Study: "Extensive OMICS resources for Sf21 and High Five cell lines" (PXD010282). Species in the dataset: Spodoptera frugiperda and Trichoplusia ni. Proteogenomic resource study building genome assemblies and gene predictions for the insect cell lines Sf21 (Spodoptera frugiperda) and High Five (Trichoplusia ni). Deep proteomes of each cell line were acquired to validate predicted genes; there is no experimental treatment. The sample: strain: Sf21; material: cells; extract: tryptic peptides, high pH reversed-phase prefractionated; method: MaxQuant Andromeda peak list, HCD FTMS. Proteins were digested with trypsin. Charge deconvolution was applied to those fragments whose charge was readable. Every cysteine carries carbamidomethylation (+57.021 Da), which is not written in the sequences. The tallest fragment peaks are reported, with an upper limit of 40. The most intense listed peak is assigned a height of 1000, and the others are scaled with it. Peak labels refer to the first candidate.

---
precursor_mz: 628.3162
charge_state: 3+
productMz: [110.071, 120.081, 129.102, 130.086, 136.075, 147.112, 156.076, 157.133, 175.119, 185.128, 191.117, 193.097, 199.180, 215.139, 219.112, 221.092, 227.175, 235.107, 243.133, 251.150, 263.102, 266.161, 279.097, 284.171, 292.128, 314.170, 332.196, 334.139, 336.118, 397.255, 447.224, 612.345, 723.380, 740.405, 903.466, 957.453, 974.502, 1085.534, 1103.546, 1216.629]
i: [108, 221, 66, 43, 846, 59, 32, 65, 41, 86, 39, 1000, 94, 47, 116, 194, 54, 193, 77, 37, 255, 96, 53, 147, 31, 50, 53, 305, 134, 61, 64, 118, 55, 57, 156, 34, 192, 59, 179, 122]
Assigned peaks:
| m/z | ion |
|---|---|
| 110.071 | immonium H |
| 120.081 | immonium F |
| 129.102 | y1-H2O |
| 130.086 | y1-NH3 |
| 136.075 | immonium Y |
| 147.112 | y1 |
| 157.133 | internal AL-CO |
| 185.128 | internal AL |
| 191.117 | internal FA-CO |
| 193.097 | a2 |
| 199.180 | internal LL-CO |
| 215.139 | internal LE-CO |
| 219.112 | internal FA |
| 221.092 | b2 |
| 227.175 | internal LL |
| 235.107 | internal AY |
| 243.133 | internal LE |
| 251.150 | internal LH |
| 263.102 | internal DF |
| 266.161 | y2-H2O |
| 279.097 | internal YD |
| 284.171 | y2 |
| 292.128 | internal YQ |
| 314.170 | internal LEA |
| 332.196 | internal FAL |
| 334.139 | internal DFA |
| 336.118 | b3 |
| 397.255 | y3 |
| 447.224 | internal DFAL |
| 612.345 | y5 |
| 723.380 | y6-NH3 |
| 740.405 | y6 |
| 903.466 | y7 |
| 974.502 | y8 |
| 1085.534 | y9-H2O |
| 1103.546 | y9 |
| 1216.629 | y10 |
Hits:
* GYDFALLEAYQSQLHK [almost certain, 99%]
Mods: none
Formula: C87H127N21O26
Calculated monoisotopic mass: 1881.9261 Da
Precursor mass error: +0.3 ppm
Intensity explained: 98%
Backbone bonds with an ion: 11 of 15
Measured neutral mass: 1881.927 Da